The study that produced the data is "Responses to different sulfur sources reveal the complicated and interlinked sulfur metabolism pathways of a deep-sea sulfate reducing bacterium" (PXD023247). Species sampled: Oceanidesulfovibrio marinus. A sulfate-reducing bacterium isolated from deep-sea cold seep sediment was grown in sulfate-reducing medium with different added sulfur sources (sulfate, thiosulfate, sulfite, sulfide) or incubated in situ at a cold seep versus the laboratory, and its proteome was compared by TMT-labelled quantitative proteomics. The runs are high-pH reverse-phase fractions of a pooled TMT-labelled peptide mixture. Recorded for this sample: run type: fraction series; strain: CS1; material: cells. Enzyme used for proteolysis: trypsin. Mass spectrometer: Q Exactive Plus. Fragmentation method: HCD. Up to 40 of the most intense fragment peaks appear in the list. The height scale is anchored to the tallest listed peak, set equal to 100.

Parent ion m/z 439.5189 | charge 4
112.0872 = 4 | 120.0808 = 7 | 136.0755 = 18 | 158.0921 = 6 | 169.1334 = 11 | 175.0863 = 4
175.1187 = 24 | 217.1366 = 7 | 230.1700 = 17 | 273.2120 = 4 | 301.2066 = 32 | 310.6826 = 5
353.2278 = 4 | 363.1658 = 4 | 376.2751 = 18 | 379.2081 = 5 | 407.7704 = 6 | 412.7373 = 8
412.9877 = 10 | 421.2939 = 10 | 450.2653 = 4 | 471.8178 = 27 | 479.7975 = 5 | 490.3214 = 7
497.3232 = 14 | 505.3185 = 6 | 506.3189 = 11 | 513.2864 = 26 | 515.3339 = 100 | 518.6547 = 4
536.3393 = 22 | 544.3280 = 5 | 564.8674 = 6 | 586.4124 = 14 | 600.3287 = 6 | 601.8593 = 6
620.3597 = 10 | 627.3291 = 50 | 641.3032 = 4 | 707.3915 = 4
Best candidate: (tmt)-APDNVSTVRPLK(tmt)
ID confidence: confident, 99%
Alternatives: none found
Molecular formula: C72[13C]8H137N19[15N]2O22
Mass error: +0.5 ppm
Explained intensity: 58%
Bonds covered: 8 of 11
Protein: Cell shape-determining protein MreB (mreB, A0A6P1ZIH9)
Observed mass: 1754.046 Da
What each peak is:
112.0872 → immonium R-NH3
230.1700 → cleaved tag
273.2120 → a1
301.2066 → b1
353.2278 → internal VRP
376.2751 → y1
421.2939 → y5++
471.8178 → y6++
513.2864 → b3
515.3339 → y7++
564.8674 → y8++
586.4124 → y3
627.3291 → b4